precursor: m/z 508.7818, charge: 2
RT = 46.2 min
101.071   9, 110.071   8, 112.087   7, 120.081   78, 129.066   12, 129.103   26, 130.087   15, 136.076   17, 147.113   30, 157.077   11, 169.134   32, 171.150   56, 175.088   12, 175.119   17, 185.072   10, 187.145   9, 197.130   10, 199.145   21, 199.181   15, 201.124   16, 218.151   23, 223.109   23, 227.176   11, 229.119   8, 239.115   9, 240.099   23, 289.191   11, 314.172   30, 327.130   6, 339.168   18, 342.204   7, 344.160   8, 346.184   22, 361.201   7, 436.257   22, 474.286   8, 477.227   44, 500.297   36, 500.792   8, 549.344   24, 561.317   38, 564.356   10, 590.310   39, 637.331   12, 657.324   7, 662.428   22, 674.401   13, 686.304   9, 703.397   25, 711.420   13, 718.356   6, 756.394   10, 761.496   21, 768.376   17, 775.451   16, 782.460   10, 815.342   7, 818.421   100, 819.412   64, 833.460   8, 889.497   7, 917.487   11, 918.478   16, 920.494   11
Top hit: VVDLLMGGGR 0.99
Modifications: none | Formula: C43H77N13O13S | Theoretical neutral mass: 1015.5485 Da | Error: +0.6 ppm | Explained intensity: 31% | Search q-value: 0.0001 | Measured neutral mass: 1015.549 Da
Assigned peaks: y1 at 175.12, y4 at 346.18, y5 at 477.23, y5++ at 239.12, y6 at 590.31, y7 at 703.40, y8 at 818.42, y9 at 917.49, b2 at 199.15, b3 at 314.17, a2 at 171.15, DLL internal at 342.20, imm R-NH3 at 112.09
Likely interfering peptide: QQVLLFAAK (2+, m/z 509.31): y1 at 147.11, y2 at 218.15, y4 at 436.26, y5 at 549.34, y6 at 662.43, y7 at 761.50

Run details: The sample was taken from Saccharomyces cerevisiae. The digesting enzyme was trypsin.